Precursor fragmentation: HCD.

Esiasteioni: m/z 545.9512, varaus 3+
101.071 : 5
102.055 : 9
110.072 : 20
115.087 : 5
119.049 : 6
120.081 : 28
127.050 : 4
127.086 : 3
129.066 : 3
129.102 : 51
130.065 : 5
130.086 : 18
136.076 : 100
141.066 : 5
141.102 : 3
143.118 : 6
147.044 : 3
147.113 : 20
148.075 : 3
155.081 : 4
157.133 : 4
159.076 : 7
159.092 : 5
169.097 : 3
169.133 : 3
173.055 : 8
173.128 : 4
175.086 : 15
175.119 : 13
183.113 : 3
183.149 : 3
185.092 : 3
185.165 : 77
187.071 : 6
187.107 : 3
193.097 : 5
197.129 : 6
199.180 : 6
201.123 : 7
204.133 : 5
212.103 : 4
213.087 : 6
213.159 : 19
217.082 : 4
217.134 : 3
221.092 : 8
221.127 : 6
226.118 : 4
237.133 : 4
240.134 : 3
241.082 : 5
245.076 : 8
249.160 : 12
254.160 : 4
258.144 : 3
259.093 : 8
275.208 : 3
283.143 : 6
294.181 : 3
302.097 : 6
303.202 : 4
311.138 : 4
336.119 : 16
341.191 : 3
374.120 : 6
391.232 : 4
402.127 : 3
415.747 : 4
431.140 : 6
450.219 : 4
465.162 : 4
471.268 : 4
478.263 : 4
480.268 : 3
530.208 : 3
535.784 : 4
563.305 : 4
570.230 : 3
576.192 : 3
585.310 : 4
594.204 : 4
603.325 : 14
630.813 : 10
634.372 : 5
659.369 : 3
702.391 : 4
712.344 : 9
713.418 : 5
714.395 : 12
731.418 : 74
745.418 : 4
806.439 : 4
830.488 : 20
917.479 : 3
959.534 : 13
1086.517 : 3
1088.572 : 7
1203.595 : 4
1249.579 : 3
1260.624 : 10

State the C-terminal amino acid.
Lysine, i.e. K.

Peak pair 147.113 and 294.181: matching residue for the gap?
The gap is 147.068, which matches phenylalanine (F), residue mass 147.068.

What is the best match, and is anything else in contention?
1. VLYGDEEVPRSPFK - very high, 99%

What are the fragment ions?
imm. Y 136.08, a2 185.17, y6 731.42, y1-H2O 129.10, imm. F 120.08, y1 147.11, y7 830.49, b2 213.16, y1-NH3 130.09, internal YGD 336.12, y8 959.53, y6-NH3 714.40, y11²⁺ 630.81, y11 1260.62, y12²⁺ 712.34, imm. E 102.06, internal EE 259.09, internal YG 221.09, internal DE 245.08, internal GD 173.06, y9 1088.57, internal GDEE 431.14, internal DEE 374.12, internal GDE 302.10, internal VP 197.13, internal YG-CO 193.10, internal EE-H2O 241.08, y10 1203.60, y9-H2O²⁺ 535.78, y3 391.23, internal PR 254.16, y4 478.26, internal DE-CO 217.08, y7²⁺ 415.75, internal PRSPF 585.31, internal YGDE 465.16, y8-H2O²⁺ 471.27, internal VP-CO 169.13, internal SP 185.09, y2 294.18, y8²⁺ 480.27, internal PRS 341.19

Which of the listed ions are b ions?
b2.

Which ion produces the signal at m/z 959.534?
m/z 959.534: y8, the last 8 residues (EVPRSPFK), charge 1+.